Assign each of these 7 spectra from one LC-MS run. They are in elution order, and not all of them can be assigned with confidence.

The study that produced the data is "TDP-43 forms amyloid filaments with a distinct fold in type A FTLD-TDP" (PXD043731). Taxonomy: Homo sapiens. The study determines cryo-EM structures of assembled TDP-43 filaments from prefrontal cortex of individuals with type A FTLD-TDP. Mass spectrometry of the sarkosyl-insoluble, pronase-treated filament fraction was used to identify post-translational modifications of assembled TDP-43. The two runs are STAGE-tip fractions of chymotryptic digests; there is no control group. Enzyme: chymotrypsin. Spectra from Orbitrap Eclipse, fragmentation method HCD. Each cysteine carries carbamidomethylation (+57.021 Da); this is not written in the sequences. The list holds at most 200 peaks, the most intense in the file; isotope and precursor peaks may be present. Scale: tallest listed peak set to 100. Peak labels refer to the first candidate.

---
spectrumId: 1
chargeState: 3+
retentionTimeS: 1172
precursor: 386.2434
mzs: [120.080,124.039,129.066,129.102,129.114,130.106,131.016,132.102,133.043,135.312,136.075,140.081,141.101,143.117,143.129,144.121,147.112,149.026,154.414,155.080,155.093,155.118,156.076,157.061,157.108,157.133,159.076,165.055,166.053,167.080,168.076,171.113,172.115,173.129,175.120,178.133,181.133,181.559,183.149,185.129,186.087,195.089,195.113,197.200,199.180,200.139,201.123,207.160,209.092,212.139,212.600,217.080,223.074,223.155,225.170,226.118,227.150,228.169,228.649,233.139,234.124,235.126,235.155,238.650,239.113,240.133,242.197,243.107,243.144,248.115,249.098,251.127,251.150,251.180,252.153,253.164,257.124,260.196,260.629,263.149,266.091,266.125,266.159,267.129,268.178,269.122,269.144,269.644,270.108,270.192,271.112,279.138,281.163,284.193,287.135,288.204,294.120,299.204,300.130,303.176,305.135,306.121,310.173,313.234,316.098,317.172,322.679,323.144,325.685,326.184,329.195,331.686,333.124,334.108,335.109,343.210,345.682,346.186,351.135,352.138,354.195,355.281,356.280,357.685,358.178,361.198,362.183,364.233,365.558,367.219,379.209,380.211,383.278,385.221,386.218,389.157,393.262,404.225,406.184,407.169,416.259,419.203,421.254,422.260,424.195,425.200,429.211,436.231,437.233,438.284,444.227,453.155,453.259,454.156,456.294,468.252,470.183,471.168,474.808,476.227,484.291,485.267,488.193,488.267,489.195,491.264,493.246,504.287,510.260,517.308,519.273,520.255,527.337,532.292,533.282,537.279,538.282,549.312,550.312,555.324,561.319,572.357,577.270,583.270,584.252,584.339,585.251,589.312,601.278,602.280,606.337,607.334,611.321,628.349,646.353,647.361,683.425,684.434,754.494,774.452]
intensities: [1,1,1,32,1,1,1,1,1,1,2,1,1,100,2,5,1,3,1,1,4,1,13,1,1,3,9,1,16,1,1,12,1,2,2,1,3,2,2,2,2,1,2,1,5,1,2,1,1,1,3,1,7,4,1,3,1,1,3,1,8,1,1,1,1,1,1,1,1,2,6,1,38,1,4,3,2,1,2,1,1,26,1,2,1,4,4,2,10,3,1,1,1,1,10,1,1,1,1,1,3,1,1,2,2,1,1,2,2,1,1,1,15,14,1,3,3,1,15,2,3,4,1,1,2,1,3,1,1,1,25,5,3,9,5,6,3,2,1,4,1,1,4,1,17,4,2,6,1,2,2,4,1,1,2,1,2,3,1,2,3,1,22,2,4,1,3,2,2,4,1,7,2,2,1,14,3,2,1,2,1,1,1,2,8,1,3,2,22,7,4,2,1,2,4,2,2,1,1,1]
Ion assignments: 129.114 = a1, 242.197 = a2, 253.164 = b2-17, 270.192 = b2, 355.281 = a3, 379.209 = y6-17^2, 383.278 = b3, 628.349 = y5-18, 646.353 = y5, 647.361 = y5 13C, 774.452 = y6
Sequence: RLLKQRIET
Match confidence: 0.40
Other possibilities: another sequence or form (prob. 0.60)

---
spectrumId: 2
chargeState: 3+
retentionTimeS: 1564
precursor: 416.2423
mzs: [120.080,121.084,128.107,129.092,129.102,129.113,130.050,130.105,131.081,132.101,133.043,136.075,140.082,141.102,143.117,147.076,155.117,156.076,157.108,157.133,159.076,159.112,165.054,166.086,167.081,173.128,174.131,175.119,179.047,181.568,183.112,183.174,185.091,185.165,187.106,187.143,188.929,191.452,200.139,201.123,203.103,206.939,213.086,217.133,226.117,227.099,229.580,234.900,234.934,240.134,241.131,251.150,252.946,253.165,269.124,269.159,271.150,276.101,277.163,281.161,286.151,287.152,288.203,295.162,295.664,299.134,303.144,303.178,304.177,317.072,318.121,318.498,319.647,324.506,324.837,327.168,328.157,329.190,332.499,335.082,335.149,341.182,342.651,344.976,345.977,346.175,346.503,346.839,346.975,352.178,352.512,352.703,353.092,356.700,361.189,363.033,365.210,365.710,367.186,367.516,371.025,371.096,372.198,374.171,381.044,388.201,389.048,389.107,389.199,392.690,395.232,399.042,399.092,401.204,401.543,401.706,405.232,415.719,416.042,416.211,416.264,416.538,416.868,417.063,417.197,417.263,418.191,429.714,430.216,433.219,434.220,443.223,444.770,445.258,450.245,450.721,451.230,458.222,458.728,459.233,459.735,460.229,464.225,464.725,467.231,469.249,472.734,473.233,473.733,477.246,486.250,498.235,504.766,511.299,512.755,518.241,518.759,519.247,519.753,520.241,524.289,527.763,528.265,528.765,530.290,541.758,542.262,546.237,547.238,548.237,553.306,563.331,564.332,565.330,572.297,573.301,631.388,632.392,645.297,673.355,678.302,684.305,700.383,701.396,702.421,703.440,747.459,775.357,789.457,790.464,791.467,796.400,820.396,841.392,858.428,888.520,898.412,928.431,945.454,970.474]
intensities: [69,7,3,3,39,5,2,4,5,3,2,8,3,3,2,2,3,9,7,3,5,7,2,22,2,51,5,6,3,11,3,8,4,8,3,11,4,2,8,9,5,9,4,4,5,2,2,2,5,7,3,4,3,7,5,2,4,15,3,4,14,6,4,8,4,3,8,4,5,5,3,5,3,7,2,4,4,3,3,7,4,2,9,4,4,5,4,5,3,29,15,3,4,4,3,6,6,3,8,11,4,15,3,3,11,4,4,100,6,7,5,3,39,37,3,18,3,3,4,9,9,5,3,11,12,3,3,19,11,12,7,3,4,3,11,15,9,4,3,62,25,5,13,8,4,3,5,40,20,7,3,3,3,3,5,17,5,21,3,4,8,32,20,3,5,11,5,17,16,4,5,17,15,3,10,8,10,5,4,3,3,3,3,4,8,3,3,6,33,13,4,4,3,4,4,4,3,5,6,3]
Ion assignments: 129.113 = R immonium, 157.108 = y1-18, 173.128 = a2, 174.131 = a2 13C, 175.119 = y1, 183.112 = b2-18, 200.139 = y3-17^2, 201.123 = b2, 288.203 = y2, 341.182 = b4-18, 395.232 = y7^2, 444.770 = y8^2, 631.388 = y5, 632.392 = y5 13C, 702.421 = y6, 789.457 = y7, 790.464 = y7 13C, 791.467 = y7 13C2, 888.520 = y8
Sequence: SIASVSASQKIR
Match confidence: 0.80
Other possibilities: another sequence or form (prob. 0.20)

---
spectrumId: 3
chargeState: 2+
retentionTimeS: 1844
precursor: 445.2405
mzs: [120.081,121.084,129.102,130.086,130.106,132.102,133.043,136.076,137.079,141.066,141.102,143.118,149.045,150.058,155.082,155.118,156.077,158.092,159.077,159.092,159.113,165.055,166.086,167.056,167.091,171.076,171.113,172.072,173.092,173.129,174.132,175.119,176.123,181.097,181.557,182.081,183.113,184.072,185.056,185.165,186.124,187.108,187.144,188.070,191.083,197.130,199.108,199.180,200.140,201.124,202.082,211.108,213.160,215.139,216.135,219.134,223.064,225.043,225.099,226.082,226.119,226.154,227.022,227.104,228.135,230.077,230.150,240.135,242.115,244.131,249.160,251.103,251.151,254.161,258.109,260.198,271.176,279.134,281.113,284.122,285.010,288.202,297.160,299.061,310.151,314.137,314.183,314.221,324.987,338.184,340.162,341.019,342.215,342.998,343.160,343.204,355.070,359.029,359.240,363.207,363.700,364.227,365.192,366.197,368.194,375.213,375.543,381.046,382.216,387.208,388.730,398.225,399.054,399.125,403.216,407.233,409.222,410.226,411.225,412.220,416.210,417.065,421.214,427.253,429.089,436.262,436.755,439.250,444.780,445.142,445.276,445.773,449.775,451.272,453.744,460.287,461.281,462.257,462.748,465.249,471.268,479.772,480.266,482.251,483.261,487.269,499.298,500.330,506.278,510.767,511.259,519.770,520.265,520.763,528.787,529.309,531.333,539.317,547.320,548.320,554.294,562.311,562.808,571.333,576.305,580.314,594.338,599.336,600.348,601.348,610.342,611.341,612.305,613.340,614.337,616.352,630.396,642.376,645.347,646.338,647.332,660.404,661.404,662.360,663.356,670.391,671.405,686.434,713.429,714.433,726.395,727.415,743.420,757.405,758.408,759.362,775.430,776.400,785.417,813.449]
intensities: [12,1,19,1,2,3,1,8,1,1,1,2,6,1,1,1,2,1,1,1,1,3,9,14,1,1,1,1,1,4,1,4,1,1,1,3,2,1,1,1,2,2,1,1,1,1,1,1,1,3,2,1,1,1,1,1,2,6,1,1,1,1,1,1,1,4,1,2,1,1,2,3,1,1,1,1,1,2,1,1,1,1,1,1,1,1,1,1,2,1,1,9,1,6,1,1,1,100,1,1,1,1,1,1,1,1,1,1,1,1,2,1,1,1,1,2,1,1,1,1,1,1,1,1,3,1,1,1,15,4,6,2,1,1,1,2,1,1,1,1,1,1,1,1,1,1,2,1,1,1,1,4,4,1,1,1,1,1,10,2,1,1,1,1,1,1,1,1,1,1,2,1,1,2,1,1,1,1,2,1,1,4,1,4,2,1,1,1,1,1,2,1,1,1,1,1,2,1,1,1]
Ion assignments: 158.092 = y1-17, 175.119 = y1, 176.123 = y1 13C, 202.082 = a2, 230.077 = b2, 271.176 = y2-17, 288.202 = y2, 342.215 = y3-17, 343.160 = b3, 359.240 = y3, 460.287 = y4, 529.309 = y5-18, 547.320 = y5, 548.320 = y5 13C, 660.404 = y6, 661.404 = y6 13C, 758.408 = y7-17, 775.430 = y7
Sequence: NDISTALR
Match confidence: 0.75
Other possibilities: another sequence or form (prob. 0.25)

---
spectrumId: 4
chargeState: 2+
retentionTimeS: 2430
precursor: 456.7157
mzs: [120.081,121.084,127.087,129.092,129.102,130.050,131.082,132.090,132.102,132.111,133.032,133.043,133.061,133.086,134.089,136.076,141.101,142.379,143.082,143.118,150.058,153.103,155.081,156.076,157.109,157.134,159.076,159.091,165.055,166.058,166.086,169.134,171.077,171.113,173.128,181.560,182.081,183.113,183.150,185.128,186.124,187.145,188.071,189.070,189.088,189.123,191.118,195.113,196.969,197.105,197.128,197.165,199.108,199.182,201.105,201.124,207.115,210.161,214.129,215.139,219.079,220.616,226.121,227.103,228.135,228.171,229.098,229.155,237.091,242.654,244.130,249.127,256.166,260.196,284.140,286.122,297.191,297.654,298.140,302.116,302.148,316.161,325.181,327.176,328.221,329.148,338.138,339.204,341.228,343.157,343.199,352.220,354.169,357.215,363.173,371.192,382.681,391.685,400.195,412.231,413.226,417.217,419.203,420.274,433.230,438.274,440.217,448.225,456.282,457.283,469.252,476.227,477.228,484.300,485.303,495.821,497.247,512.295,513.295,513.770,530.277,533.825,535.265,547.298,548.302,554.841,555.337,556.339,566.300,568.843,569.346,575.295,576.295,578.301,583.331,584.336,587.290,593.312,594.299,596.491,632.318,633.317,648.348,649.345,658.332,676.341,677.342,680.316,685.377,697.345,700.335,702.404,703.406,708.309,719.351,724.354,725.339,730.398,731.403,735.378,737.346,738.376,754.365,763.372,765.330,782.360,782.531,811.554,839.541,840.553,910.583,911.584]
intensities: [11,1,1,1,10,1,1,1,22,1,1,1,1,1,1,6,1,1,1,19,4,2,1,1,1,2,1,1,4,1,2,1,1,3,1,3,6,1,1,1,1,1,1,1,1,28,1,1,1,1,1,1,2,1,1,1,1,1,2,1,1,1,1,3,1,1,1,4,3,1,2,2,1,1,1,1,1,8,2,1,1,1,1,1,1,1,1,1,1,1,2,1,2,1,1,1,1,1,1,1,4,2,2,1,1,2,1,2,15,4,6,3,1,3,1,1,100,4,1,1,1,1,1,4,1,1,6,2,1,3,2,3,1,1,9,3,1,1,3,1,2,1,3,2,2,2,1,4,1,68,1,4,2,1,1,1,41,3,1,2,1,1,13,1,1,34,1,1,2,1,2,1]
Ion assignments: 120.081 = F immonium, 121.084 = F immonium 13C, 150.058 = y1, 219.079 = y2-18, 237.091 = y2, 338.138 = y3, 419.203 = b3, 476.227 = b4, 477.228 = b4 13C, 547.298 = a5, 548.302 = a5 13C, 575.295 = b5, 576.295 = b5 13C, 648.348 = a6, 649.345 = a6 13C, 658.332 = b6-18, 676.341 = b6, 677.342 = b6 13C, 735.378 = a7, 763.372 = b7
Sequence: RFDGVTSM
Match confidence: 0.80
Other possibilities: another sequence or form (prob. 0.20)

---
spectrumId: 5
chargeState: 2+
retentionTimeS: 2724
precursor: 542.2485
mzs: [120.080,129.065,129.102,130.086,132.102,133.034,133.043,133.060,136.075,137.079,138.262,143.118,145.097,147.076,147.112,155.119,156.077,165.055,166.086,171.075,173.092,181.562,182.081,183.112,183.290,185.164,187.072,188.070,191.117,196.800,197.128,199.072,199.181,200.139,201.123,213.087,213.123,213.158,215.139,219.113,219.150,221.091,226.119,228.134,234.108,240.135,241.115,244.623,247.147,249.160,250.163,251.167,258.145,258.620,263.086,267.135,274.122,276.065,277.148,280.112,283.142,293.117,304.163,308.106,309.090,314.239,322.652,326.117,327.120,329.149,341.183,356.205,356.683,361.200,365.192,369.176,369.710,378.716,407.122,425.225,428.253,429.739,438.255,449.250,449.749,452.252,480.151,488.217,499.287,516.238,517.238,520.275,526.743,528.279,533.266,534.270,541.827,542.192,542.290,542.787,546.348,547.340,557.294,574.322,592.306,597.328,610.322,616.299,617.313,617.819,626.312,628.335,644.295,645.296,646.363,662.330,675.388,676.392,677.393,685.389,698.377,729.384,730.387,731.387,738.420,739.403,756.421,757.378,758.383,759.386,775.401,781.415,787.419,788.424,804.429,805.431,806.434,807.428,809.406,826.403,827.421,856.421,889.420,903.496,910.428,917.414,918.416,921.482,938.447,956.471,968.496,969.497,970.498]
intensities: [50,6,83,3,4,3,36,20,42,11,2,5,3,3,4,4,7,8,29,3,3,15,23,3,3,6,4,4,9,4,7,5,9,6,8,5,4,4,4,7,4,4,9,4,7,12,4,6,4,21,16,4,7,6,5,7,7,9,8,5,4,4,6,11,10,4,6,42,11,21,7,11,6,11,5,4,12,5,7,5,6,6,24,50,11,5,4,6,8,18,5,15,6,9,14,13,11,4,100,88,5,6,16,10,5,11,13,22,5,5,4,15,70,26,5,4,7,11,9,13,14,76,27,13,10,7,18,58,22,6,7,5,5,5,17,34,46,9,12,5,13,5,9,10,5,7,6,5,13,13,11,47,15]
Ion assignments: 120.080 = F immonium, 133.043 = C(cam) immonium, 166.086 = y1, 258.620 = b4^2, 308.106 = y2-18, 322.652 = b5^2, 326.117 = y2, 327.120 = y2 13C, 356.205 = b3, 516.238 = b4, 517.238 = b4 13C, 616.299 = a5, 644.295 = b5, 645.296 = b5 13C, 729.384 = a6, 730.387 = a6 13C, 731.387 = a6 13C2, 757.378 = b6, 758.383 = b6 13C, 759.386 = b6 13C2, 889.420 = a7, 917.414 = b7, 918.416 = b7 13C
Sequence: RQACQICF isolated at M+1
Match confidence: 0.99

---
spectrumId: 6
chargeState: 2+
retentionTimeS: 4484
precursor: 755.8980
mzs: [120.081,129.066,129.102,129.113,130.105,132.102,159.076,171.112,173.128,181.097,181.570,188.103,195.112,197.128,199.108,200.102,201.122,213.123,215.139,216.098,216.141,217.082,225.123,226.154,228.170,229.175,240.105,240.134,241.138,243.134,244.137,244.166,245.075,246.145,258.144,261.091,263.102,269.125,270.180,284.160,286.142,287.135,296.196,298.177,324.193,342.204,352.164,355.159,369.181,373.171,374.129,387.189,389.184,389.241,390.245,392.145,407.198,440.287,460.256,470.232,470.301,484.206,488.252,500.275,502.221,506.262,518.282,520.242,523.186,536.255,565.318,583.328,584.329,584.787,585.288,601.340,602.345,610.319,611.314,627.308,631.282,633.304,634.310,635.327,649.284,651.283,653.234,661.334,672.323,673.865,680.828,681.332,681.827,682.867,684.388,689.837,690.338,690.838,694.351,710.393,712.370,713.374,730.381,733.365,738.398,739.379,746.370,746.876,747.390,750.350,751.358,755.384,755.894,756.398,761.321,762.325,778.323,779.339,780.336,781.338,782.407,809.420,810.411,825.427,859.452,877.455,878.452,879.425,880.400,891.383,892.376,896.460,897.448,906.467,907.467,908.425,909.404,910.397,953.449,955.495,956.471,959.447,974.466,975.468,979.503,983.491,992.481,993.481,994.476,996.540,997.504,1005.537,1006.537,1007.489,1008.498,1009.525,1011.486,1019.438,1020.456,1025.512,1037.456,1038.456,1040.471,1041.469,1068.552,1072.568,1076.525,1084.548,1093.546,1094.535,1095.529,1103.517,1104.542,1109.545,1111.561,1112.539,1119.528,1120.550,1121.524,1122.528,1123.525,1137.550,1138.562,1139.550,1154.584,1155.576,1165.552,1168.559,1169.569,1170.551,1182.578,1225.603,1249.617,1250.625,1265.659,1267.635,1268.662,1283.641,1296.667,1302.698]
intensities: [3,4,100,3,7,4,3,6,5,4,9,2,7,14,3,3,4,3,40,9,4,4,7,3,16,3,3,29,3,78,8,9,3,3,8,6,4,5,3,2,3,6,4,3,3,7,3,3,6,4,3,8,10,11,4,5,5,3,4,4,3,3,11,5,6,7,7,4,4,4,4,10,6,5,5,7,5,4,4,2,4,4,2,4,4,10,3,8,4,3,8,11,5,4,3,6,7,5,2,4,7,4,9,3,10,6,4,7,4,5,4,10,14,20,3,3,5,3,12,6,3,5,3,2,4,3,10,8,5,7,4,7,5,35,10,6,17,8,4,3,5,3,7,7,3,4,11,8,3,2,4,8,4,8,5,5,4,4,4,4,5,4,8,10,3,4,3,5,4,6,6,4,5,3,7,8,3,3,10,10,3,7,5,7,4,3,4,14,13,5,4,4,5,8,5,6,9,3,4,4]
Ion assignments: 120.081 = F immonium, 132.102 = y1, 215.139 = a2, 216.141 = a2 13C, 225.123 = b2-18, 243.134 = b2, 244.137 = b2 13C, 324.193 = b3-18, 342.204 = b3, 369.181 = EKE-18 internal, 373.171 = N(deam)EK internal, 387.189 = EKE internal, 389.184 = KME internal, 389.241 = y3, 390.245 = y3 13C, 392.145 = EFN(deam) internal, 470.301 = b4, 488.252 = VKME internal, 500.275 = y4-18, 518.282 = y4, 520.242 = FN(deam)EK internal, 523.186 = MEFN(deam) internal, 536.255 = KMEF internal, 583.328 = b5-18, 584.329 = b5-18 13C, 584.787 = y9^2, 585.288 = y9^2 13C, 601.340 = b5, 602.345 = b5 13C, 633.304 = y5, 634.310 = y5 13C, 680.828 = b11-18^2, 681.332 = b11-17^2, 681.827 = b11-17^2 13C, 689.837 = b11^2, 690.338 = b11^2 13C, 690.838 = b11^2 13C2, 712.370 = b6-18, 713.374 = b6-18 13C, 730.381 = b6, 746.370 = parent-18^2, 746.876 = parent-17^2, 755.384 = parent^2, 859.452 = b7-18, 877.455 = b7, 878.452 = b7 13C, 974.466 = b8-18, 975.468 = b8-18 13C, 992.481 = b8, 993.481 = b8 13C, 994.476 = b8 13C2, 1040.471 = y8, 1041.469 = y8 13C, 1103.517 = b9-18, 1121.524 = b9, 1122.528 = b9 13C, 1123.525 = b9 13C2, 1168.559 = y9, 1169.569 = y9 13C, 1249.617 = b10, 1250.625 = b10 13C, 1267.635 = y10
Sequence: EIVKMEFN(deam)EKEL isolated at M+1
Match confidence: 0.90

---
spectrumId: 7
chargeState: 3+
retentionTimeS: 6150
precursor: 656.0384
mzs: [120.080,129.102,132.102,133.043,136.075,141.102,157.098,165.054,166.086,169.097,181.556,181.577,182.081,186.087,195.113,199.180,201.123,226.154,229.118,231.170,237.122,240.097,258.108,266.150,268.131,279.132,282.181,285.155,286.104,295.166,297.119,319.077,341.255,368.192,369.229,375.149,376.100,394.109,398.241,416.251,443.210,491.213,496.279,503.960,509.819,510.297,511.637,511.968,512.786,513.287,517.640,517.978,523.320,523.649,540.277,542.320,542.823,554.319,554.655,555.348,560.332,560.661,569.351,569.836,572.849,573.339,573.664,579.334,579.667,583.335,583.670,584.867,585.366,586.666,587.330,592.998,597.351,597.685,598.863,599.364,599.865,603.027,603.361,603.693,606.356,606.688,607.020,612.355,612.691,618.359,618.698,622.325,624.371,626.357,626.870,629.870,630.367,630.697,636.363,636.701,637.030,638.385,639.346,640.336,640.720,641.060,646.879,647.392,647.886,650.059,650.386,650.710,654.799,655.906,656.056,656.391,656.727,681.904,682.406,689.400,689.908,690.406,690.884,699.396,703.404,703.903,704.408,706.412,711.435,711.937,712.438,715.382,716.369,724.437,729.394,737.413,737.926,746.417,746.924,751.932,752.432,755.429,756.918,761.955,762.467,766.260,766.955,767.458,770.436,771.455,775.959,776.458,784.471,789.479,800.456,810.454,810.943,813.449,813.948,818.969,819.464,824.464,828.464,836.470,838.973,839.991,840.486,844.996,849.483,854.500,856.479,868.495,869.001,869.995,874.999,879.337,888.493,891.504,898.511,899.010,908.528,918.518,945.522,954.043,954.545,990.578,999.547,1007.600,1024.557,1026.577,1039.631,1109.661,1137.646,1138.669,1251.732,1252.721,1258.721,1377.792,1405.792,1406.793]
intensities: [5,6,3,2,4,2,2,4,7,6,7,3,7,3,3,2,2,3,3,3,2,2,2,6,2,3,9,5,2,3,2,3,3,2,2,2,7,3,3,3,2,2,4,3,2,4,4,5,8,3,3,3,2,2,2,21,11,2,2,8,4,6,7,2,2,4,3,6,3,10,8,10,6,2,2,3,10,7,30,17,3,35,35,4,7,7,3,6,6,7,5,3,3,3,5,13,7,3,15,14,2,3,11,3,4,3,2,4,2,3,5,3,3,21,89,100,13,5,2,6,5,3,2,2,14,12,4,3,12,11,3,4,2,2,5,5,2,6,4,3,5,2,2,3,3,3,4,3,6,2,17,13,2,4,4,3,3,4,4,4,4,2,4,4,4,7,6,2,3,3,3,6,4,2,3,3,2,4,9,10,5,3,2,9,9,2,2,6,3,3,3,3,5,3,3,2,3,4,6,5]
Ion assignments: 120.080 = F immonium, 136.075 = Y immonium, 182.081 = y1, 199.180 = a2, 295.166 = y2, 416.251 = b7-18^2, 523.320 = b9^2, 572.849 = b10^2, 629.870 = b11^2, 630.367 = b11^2 13C, 703.404 = b12^2, 703.903 = b12^2 13C, 704.408 = b12^2 13C2, 751.932 = b13^2, 752.432 = b13^2 13C, 800.456 = b14^2, 810.454 = y14-18^2, 810.943 = y14-17^2, 849.483 = b7, 1258.721 = b11, 1405.792 = b12, 1406.793 = b12 13C
Sequence: LITDIRHPVVNFPPALY isolated at M+1
Match confidence: 0.90